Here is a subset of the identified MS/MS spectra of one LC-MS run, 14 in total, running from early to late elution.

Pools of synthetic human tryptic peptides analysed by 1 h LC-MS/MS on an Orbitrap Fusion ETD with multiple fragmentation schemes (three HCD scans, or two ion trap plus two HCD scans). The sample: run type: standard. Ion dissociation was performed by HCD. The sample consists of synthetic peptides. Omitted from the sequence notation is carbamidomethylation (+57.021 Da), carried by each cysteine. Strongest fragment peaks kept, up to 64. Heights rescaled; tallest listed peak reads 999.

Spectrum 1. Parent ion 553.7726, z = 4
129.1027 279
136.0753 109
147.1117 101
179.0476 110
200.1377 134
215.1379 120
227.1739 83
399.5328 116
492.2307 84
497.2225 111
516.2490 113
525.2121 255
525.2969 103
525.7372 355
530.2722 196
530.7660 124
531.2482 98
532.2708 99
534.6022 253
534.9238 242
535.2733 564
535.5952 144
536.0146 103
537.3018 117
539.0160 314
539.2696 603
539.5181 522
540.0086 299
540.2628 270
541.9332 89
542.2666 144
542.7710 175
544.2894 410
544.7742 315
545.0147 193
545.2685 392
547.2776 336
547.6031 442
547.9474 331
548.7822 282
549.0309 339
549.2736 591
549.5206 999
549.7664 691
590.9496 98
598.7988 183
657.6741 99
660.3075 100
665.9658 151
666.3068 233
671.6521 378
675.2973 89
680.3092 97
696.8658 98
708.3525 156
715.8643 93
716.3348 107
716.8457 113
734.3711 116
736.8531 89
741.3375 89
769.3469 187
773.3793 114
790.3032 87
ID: AKNQDGMSALHFATQSNHVR
Assignment confidence: 90%
Intensity explained: 26%
Order taken from the database: N3-Q4, D5-M7, S8-L10, F12-T14, Q15-S16, N17-R20
Assignments: y(4) (525.2969), y(9)++ (530.2722), y(10)++ (598.7988), y(10)+++ (399.5328), y(13)++ (734.3711), y(16)+++ (590.9496), y(18)+++ (671.6521), y(19)++++ (536.0146), b(2) (200.1377), b(14)++ (736.8531), p-H2O++++ (549.2736), p-NH3++++ (549.5206), p-NH3++++ M+1 (549.7664)

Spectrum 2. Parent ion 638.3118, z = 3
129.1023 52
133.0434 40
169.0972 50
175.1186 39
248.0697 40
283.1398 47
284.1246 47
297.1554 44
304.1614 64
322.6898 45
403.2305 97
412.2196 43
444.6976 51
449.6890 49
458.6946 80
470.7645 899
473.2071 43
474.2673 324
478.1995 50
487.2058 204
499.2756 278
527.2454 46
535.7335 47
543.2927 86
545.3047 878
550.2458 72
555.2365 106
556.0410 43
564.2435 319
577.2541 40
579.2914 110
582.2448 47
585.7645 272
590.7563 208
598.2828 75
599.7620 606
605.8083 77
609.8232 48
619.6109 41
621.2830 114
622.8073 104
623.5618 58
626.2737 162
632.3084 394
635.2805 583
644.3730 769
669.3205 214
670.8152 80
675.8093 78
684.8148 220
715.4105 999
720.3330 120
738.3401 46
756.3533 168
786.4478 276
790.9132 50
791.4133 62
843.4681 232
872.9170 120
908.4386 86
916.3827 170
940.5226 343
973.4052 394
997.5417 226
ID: PADKDAASCGPGAAVAAVER
Assignment confidence: 99%
Intensity explained: 90%
Order taken from the database: none
Assignments: y(1) (175.1186), y(2) (304.1614), y(3) (403.2305), y(4) (474.2673), y(5) (545.3047), y(6) (644.3730), y(6)++ (322.6898), y(7) (715.4105), y(8) (786.4478), y(9) (843.4681), y(10) (940.5226), y(10)++ (470.7645), y(11) (997.5417), y(11)++ (499.2756), y(12)++ (579.2914), y(13)++ (622.8073), y(18)++ (872.9170), y(19)++ (908.4386), b(2) (169.0972), b(3) (284.1246), b(4) (412.2196), b(5) (527.2454), b(6) (598.2828), b(7) (669.3205), b(8) (756.3533), b(9) (916.3827), b(9)++ (458.6946), b(10) (973.4052), b(10)++ (487.2058), b(11)++ (535.7335), b(12)++ (564.2435), b(13)++ (599.7620), b(14)++ (635.2805), b(15)++ (684.8148), b(16)++ (720.3330), b(8)-H2O (738.3401), b(9)-H2O++ (449.6890), b(10)-H2O++ (478.1995), b(12)-H2O++ (555.2365), b(13)-H2O++ (590.7563), b(14)-H2O++ (626.2737), b(15)-H2O++ (675.8093), p-H2O+++ (632.3084), internal-SC (248.0697), internal-GPGA (283.1398), internal-PGAA (297.1554), imm C(cam) (133.0434)

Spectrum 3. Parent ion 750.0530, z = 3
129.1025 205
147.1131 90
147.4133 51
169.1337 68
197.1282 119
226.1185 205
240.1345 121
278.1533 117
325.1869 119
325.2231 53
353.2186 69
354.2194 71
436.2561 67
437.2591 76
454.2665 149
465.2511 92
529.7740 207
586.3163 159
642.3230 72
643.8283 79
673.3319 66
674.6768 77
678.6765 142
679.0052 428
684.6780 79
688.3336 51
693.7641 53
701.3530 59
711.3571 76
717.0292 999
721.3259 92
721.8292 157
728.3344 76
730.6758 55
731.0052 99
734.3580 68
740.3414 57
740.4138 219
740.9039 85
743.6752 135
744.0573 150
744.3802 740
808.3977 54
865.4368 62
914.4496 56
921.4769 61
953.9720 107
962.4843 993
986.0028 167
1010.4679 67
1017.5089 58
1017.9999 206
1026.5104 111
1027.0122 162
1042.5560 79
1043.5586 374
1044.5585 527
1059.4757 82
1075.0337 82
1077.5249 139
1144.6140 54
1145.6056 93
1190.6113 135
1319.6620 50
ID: VPQPGKANHEIDNNTLLEMK
Assignment confidence: 99%
Intensity explained: 58%
Order taken from the database: P4-H9, N13-T15
Assignments: y(1) (147.1131), y(2) (278.1533), y(8) (962.4843), y(9) (1077.5249), y(10) (1190.6113), y(11) (1319.6620), y(18)++ (1026.5104), y(18)+++ (684.6780), y(19)++ (1075.0337), y(19)+++ (717.0292), b(2) (197.1282), b(3) (325.1869), b(9)++ (465.2511), b(10)++ (529.7740), b(11)++ (586.3163), b(12)++ (643.8283), b(15)++ (808.3977), b(17)++ (921.4769), b(18)++ (986.0028), y(1)-H2O (129.1025), y(17)-NH3++ (953.9720), y(18)-H2O++ (1017.5089), y(18)-NH3++ (1017.9999), a(2) (169.1337), p-H2O+++ (744.0573), p-NH3+++ (744.3802), internal-PQ (226.1185), y(18)++ M+1 (1027.0122)

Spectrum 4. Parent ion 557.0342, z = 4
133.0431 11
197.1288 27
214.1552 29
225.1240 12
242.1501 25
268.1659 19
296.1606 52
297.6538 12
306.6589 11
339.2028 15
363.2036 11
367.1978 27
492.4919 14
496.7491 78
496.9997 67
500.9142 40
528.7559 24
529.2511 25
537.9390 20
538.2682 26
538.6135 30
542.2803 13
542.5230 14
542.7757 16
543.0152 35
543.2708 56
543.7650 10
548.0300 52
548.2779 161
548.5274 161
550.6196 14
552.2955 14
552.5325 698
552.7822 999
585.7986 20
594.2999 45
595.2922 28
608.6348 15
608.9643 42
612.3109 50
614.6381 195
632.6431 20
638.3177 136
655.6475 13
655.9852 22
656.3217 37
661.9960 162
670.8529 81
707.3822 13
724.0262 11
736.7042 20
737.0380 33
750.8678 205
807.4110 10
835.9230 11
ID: QLAAGNGLCGISHKEQEVWK
Assignment confidence: 90%
Intensity explained: 76%
Order taken from the database: Q1-L2, G5-N6, G10-I11, H13-K20
Assignments: y(8)++ (542.2803), y(9)++ (585.7986), y(11)++ (670.8529), y(12)++ (750.8678), y(12)+++ (500.9142), y(13)++ (807.4110), y(13)+++ (538.6135), y(14)++ (835.9230), y(16)+++ (614.6381), y(17)+++ (638.3177), y(18)+++ (661.9960), y(18)++++ (496.7491), b(2) (242.1501), b(7) (612.3109), b(2)-NH3 (225.1240), b(3)-NH3 (296.1606), b(4)-NH3 (367.1978), b(6)-NH3 (538.2682), b(7)-H2O (594.2999), b(8)-H2O (707.3822), a(2) (214.1552), p-H2O++++ (552.5325), p-NH3++++ (552.7822), imm C(cam) (133.0431), y(18)++++ M+1 (496.9997)

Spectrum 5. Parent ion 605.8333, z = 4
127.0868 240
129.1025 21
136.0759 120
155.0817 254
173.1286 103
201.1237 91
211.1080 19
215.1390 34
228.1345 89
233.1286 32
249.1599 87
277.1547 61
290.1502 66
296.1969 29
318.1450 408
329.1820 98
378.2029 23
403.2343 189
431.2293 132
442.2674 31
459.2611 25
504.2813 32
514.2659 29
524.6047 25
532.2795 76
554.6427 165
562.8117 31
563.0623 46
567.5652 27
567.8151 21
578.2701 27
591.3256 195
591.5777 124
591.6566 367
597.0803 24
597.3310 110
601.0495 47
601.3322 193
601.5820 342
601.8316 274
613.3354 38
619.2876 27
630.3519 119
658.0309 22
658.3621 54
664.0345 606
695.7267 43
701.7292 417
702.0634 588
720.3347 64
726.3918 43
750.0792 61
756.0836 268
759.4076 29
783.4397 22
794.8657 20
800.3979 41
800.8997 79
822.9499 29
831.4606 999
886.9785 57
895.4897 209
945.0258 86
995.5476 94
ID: GPYLTVQPLYRPYKQQNQVK
Assignment confidence: 90%
Intensity explained: 84%
Order taken from the database: P8-L9, Y10-K20
Assignments: y(11)++ (726.3918), y(13)++ (831.4606), y(13)+++ (554.6427), y(14)++ (895.4897), y(14)+++ (597.3310), y(15)++ (945.0258), y(15)+++ (630.3519), y(16)++ (995.5476), y(16)+++ (664.0345), y(17)+++ (701.7292), y(18)+++ (756.0836), y(19)++++ (591.5777), b(2) (155.0817), b(3) (318.1450), b(4) (431.2293), b(5) (532.2795), b(7) (759.4076), y(1)-H2O (129.1025), y(13)-NH3++ (822.9499), y(14)-NH3++ (886.9785), b(5)-H2O (514.2659), b(6)-H2O (613.3354), a(2) (127.0868), a(3) (290.1502), a(4) (403.2343), a(5) (504.2813), p-H2O++++ (601.3322), p-NH3++++ (601.5820), internal-TV-CO (173.1286), internal-TV (201.1237), internal-LT (215.1390), internal-VQ (228.1345), internal-YL-CO (249.1599), internal-YL (277.1547), internal-TVQ (329.1820), internal-YLT (378.2029), internal-LTVQ (442.2674), imm Y (136.0759), p-NH3++++ M+1 (601.8316), y(17)+++ M+1 (702.0634)

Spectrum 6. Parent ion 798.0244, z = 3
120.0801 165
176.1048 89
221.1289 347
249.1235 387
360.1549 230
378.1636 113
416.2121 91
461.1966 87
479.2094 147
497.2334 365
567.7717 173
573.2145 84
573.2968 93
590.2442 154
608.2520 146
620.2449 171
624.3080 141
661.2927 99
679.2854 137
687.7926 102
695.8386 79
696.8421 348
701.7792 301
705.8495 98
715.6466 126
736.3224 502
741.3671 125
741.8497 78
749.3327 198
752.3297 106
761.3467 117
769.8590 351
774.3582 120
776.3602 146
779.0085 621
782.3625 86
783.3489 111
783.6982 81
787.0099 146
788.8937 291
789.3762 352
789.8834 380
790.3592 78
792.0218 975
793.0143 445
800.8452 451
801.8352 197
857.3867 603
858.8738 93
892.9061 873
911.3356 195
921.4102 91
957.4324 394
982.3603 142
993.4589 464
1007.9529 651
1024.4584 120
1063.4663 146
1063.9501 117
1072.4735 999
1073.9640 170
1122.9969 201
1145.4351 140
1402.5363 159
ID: FTETEALEGRIYACDQCNSK
Assignment confidence: 99%
Intensity explained: 61%
Order taken from the database: G9-R10, C14-K20
Assignments: y(7) (911.3356), y(8) (982.3603), y(9) (1145.4351), y(9)++ (573.2145), y(12)++ (736.3224), y(13)++ (800.8452), y(14)++ (857.3867), y(15)++ (892.9061), y(16)++ (957.4324), y(17)++ (1007.9529), y(18)++ (1072.4735), y(19)++ (1122.9969), b(2) (249.1235), b(3) (378.1636), b(4) (479.2094), b(5) (608.2520), b(6) (679.2854), b(8) (921.4102), b(10)++ (567.7717), b(11)++ (624.3080), b(12)++ (705.8495), b(13)++ (741.3671), y(18)-H2O++ (1063.4663), y(18)-NH3++ (1063.9501), b(3)-H2O (360.1549), b(4)-H2O (461.1966), b(5)-H2O (590.2442), b(6)-H2O (661.2927), b(7)-H2O (774.3582), b(12)-H2O++ (696.8421), a(2) (221.1289), p-H2O+++ (792.0218), imm F (120.0801)

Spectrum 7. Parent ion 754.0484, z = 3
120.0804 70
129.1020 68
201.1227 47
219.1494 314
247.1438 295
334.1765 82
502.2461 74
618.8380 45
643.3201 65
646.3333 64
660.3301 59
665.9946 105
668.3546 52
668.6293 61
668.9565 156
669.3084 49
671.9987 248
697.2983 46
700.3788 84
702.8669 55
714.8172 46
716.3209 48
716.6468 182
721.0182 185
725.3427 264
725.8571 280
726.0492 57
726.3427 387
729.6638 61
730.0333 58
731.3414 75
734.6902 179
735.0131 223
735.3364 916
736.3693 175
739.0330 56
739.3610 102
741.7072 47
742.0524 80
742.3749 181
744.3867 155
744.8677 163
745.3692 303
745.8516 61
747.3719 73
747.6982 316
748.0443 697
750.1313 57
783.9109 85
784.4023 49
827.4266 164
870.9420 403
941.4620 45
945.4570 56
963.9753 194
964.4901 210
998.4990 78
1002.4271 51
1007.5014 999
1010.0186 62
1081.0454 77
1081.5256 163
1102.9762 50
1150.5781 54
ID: VFSWSSYLQAHQRVHTGEK
Assignment confidence: 90%
Intensity explained: 40%
Order taken from the database: Y7-T16, G17-K19
Assignments: y(13)++ (783.9109), y(14)++ (827.4266), y(15)++ (870.9420), y(16)++ (963.9753), y(17)++ (1007.5014), y(17)+++ (671.9987), y(18)++ (1081.0454), b(2) (247.1438), b(3) (334.1765), b(16)++ (964.4901), y(1)-H2O (129.1020), y(17)-H2O++ (998.4990), b(4)-H2O (502.2461), a(2) (219.1494), p-H2O+++ (748.0443), imm F (120.0804)

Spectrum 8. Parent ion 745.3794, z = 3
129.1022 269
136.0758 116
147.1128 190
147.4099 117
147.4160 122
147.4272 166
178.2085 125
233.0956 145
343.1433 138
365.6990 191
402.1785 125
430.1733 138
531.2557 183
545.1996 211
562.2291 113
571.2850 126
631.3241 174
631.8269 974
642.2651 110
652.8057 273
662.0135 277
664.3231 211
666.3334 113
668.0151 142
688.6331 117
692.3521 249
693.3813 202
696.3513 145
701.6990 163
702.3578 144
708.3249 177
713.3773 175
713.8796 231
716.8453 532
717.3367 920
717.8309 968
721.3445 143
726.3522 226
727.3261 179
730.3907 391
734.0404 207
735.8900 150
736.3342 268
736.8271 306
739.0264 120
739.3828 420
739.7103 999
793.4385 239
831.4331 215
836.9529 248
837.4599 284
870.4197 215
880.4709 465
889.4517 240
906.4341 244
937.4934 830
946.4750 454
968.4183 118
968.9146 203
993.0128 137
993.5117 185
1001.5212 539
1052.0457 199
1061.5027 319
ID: MTQNSSSLGDRIITPYTPPR
Assignment confidence: 90%
Intensity explained: 39%
Order taken from the database: S7-L8, G9-I13, P15-R20
Assignments: y(6) (730.3907), y(6)++ (365.6990), y(7) (831.4331), y(12)++ (693.3813), y(14)++ (793.4385), y(15)++ (836.9529), y(16)++ (880.4709), y(17)++ (937.4934), y(18)++ (1001.5212), y(18)+++ (668.0151), y(19)++ (1052.0457), y(19)+++ (701.6990), b(2) (233.0956), b(5) (562.2291), b(13)++ (702.3578), y(18)-NH3++ (993.0128), b(3)-H2O (343.1433), b(5)-NH3 (545.1996), p-H2O+++ (739.3828), p-NH3+++ (739.7103), imm Y (136.0758), y(15)++ M+1 (837.4599), y(18)-NH3++ M+1 (993.5117)

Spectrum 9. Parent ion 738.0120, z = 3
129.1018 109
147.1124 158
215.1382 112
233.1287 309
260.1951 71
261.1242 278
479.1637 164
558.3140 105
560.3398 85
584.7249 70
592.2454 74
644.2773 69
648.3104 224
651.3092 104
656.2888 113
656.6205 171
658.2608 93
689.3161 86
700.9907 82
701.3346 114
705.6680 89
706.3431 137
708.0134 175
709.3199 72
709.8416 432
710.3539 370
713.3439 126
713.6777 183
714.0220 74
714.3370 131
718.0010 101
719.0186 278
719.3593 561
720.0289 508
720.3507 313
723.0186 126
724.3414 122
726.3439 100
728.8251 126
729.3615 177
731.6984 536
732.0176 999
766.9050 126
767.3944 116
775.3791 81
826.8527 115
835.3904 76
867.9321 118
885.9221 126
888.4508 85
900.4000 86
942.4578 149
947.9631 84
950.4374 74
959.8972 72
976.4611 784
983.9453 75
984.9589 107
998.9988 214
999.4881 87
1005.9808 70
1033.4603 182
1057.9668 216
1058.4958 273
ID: PYGCSDCEKAFSHLSNLVK
Assignment confidence: 99%
Intensity explained: 31%
Order taken from the database: P1-Y2, G3-C4, S5-D6, C7-K9, S12-L14, S15-V18
Assignments: y(1) (147.1124), y(5) (560.3398), y(10)++ (558.3140), y(13)++ (766.9050), y(15)++ (867.9321), y(17)++ (976.4611), y(17)+++ (651.3092), b(2) (261.1242), b(10)++ (584.7249), b(11)++ (658.2608), b(14)++ (826.8527), b(18)++ (1033.4603), y(1)-H2O (129.1018), a(2) (233.1287), p-H2O+++ (732.0176)

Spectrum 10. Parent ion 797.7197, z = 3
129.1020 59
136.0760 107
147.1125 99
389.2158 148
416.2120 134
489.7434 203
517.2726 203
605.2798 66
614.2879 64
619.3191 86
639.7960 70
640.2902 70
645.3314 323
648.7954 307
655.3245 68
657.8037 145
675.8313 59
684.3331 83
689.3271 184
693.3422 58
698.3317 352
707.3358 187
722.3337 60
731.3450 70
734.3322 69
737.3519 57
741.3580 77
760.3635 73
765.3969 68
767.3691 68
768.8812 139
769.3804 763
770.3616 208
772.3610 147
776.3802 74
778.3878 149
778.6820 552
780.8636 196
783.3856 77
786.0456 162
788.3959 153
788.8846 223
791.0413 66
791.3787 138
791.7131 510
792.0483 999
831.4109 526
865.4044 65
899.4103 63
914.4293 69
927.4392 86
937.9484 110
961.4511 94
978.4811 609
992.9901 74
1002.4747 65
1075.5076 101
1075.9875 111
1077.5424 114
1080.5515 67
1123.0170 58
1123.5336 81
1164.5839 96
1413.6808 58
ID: QLSFKNSDGSYSVFWQQNQK
Assignment confidence: 90%
Intensity explained: 60%
Order taken from the database: Q1-L2, S3-Y11, N18-Q19
Assignments: y(1) (147.1125), y(3) (389.2158), y(4) (517.2726), y(5) (645.3314), y(6) (831.4109), y(6)++ (416.2120), y(7) (978.4811), y(7)++ (489.7434), y(8) (1077.5424), y(9) (1164.5839), y(18)++ (1075.5076), b(11)++ (614.2879), b(12)++ (657.8037), b(13) (1413.6808), b(13)++ (707.3358), b(14)++ (780.8636), b(16)++ (937.9484), b(19)++ (1123.0170), y(1)-H2O (129.1020), y(7)-NH3 (961.4511), y(10)-H2O++ (655.3245), y(19)-NH3++ (1123.5336), b(7)-NH3 (788.3959), b(11)-H2O++ (605.2798), b(12)-H2O++ (648.7954), b(13)-H2O++ (698.3317), b(14)-NH3++ (772.3610), b(15)-NH3++ (865.4044), p-H2O+++ (791.7131), p-NH3+++ (792.0483), imm Y (136.0760)

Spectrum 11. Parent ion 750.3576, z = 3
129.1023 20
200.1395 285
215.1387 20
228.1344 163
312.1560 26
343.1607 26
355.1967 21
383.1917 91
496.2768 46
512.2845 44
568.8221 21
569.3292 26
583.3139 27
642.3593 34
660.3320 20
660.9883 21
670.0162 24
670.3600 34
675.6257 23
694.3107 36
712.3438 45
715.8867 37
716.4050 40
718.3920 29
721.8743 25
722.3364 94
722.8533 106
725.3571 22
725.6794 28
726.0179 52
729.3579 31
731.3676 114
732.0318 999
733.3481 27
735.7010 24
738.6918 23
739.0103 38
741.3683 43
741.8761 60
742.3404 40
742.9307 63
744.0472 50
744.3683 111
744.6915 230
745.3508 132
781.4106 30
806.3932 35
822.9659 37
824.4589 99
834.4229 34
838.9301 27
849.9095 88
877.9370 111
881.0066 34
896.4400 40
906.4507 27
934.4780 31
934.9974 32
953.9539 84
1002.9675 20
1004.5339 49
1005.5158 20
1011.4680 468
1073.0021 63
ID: NLDDDDMFFLPHSVKEQAK
Assignment confidence: 99%
Intensity explained: 28%
Order taken from the database: P11-K19
Assignments: y(9)++ (512.2845), y(10)++ (568.8221), y(11)++ (642.3593), y(12)++ (715.8867), y(13)++ (781.4106), y(14)++ (838.9301), y(15)++ (896.4400), y(16)++ (953.9539), y(17)++ (1011.4680), y(18)+++ (712.3438), b(2) (228.1344), b(3) (343.1607), y(1)-H2O (129.1023), a(2) (200.1395), y(10)++ M+1 (569.3292)

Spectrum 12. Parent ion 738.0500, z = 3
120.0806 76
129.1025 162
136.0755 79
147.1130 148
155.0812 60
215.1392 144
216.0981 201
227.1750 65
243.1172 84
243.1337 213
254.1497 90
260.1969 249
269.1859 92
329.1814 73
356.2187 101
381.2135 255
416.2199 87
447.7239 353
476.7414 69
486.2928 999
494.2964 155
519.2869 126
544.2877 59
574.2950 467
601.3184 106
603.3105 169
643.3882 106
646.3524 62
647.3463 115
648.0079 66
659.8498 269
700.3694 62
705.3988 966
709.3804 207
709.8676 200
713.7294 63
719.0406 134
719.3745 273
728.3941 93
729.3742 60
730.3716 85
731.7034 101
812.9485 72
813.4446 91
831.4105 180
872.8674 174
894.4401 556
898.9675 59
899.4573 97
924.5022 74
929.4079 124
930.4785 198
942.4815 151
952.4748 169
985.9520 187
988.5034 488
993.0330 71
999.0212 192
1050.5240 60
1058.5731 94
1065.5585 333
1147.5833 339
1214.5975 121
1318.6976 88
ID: SQLSSSSKFIPGVPTCFEIK
Assignment confidence: 90%
Intensity explained: 38%
Order taken from the database: S1-Q2, S5-F9, G12-V13, P14-E18
Assignments: y(1) (147.1130), y(2) (260.1969), y(7) (894.4401), y(7)++ (447.7239), y(9) (1050.5240), y(10) (1147.5833), y(10)++ (574.2950), y(16)++ (898.9675), y(17)++ (942.4815), y(18)++ (999.0212), b(2) (216.0981), b(3) (329.1814), b(9) (952.4748), b(9)++ (476.7414), b(10) (1065.5585), b(13) (1318.6976), b(13)++ (659.8498), y(1)-H2O (129.1025), y(4)-NH3 (519.2869), b(12)-H2O++ (601.3184), internal-PGV (254.1497), imm F (120.0806)

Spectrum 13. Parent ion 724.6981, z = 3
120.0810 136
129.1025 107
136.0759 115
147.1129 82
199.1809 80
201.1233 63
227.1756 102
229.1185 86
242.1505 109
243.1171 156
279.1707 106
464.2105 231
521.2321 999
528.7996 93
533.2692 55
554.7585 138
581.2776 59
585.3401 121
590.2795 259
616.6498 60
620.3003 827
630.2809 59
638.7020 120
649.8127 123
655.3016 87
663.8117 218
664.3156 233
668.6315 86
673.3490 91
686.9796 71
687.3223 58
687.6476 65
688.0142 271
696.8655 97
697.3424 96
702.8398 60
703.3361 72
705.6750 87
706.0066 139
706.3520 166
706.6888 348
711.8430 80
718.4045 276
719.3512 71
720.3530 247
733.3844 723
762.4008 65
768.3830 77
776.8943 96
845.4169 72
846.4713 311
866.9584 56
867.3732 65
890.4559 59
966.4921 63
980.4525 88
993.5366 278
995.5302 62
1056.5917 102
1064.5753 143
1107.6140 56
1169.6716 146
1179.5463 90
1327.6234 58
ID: MGKDNASYLQAFILVGSSDR
Assignment confidence: 90%
Intensity explained: 59%
Order taken from the database: M1-Y8, S17-R20
Assignments: y(4) (464.2105), y(5) (521.2321), y(6) (620.3003), y(7) (733.3844), y(8) (846.4713), y(9) (993.5366), y(10) (1064.5753), b(8) (867.3732), b(9) (980.4525), b(10)++ (554.7585), b(11) (1179.5463), b(11)++ (590.2795), b(12)++ (663.8117), b(13)++ (720.3530), b(14)++ (776.8943), b(11)-H2O++ (581.2776), b(12)-NH3++ (655.3016), b(13)-NH3++ (711.8430), b(14)-NH3++ (768.3830), internal-IL-CO (199.1809), internal-IL (227.1756), internal-LQ (242.1505), imm F (120.0810), imm Y (136.0759), b(12)++ M+1 (664.3156)

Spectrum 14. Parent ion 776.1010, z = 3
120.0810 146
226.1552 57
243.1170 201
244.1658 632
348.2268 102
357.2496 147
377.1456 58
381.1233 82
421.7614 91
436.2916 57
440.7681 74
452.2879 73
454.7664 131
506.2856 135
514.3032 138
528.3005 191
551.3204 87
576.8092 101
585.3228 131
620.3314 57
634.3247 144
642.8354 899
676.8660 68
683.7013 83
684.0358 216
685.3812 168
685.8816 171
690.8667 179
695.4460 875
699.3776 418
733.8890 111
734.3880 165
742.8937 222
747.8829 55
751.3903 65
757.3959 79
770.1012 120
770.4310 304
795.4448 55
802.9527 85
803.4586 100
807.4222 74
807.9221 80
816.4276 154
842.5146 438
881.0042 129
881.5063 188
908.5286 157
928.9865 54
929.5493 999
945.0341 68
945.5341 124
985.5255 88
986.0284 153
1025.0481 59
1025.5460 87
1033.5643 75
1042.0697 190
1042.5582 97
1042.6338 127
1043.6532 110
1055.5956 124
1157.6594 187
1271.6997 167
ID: PPLKDPFLFNDLSFPQLLPK
Assignment confidence: 99%
Intensity explained: 76%
Order taken from the database: P1-K4, P6-F7, P15-Q16, P19-K20
Assignments: y(2) (244.1658), y(3) (357.2496), y(6) (695.4460), y(6)++ (348.2268), y(7) (842.5146), y(7)++ (421.7614), y(8) (929.5493), y(9) (1042.6338), y(10) (1157.6594), y(11) (1271.6997), b(4) (436.2916), b(5) (551.3204), b(7) (795.4448), b(8) (908.5286), b(8)++ (454.7664), b(9) (1055.5956), b(9)++ (528.3005), b(10)++ (585.3228), b(11)++ (642.8354), b(12)++ (699.3776), b(13)++ (742.8937), b(14)++ (816.4276), b(16)++ (928.9865), b(17)++ (985.5255), b(18)++ (1042.0697), y(2)-H2O (226.1552), b(10)-NH3++ (576.8092), b(11)-NH3++ (634.3247), b(12)-NH3++ (690.8667), b(13)-H2O++ (733.8890), b(13)-NH3++ (734.3880), b(14)-H2O++ (807.4222), b(14)-NH3++ (807.9221), b(18)-NH3++ (1033.5643), p-H2O+++ (770.1012), p-NH3+++ (770.4310), internal-FND (377.1456), internal-PQLL (452.2879), imm F (120.0810), b(17)++ M+1 (986.0284)